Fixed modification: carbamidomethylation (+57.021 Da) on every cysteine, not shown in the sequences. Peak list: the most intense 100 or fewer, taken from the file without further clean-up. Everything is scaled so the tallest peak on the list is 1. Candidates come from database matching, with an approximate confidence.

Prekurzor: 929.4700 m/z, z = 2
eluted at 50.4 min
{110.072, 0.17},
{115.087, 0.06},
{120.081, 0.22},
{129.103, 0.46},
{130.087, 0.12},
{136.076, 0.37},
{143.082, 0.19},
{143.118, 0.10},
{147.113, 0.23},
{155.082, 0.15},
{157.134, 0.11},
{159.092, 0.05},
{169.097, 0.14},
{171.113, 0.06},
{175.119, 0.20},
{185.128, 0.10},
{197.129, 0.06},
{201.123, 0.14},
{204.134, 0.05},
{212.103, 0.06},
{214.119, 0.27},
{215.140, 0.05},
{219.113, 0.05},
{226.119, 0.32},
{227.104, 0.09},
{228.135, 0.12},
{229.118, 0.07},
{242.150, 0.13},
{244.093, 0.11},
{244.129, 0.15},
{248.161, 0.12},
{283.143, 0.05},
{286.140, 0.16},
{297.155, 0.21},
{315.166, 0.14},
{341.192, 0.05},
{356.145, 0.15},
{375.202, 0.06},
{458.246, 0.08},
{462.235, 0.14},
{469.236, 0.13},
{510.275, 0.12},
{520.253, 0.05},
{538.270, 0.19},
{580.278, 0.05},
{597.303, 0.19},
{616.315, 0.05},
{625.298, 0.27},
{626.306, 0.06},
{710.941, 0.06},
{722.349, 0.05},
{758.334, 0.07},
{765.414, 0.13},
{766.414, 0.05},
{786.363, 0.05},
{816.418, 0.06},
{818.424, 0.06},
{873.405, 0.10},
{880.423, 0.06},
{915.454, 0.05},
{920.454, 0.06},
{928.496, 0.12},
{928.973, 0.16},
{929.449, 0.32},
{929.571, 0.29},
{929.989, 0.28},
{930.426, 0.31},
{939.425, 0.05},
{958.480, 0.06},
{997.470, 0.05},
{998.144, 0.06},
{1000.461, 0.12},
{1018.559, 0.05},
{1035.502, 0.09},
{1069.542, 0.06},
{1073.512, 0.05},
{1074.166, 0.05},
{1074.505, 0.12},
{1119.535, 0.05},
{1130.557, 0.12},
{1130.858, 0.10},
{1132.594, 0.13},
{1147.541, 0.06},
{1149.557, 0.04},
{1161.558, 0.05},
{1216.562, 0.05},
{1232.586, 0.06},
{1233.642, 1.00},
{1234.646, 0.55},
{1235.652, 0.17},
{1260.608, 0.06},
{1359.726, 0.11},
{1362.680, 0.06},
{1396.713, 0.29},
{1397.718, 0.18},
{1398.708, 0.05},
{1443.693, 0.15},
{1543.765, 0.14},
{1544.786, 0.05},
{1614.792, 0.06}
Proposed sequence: N(+0.98)KAFYPEEISSMVLTK (99%)
Modified residues: deamidation on N1
Chemical formula: C84H132N18O27S
Calculated monoisotopic mass: 1856.9230 Da
Mass error: +1.3 ppm
Matched intensity: 46%
Taxon: Homo sapiens
Fragment ions: y1 (147.11), y2 (248.16), y7 (765.41), y11 (1233.64), y12 (1396.71), y13 (1543.77), y14 (1614.79), b2 (244.13), b3 (315.17), b4 (462.24), b5 (625.30), b6 (722.35), y1-H2O (129.10), y1-NH3 (130.09), b2-H2O (226.12), b2-NH3 (227.10), b3-H2O (297.16), a5 (597.30), prec-H2O^2+ (920.45), internal PEE (356.15), internal KAFY (510.28), imm. F (120.08), imm. Y (136.08), b5 13C (626.31), y7 13C (766.41), y11 13C (1234.65), y11 13C2 (1235.65), y12 13C (1397.72)

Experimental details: Sample organism: Homo sapiens. Ion dissociation was performed by HCD.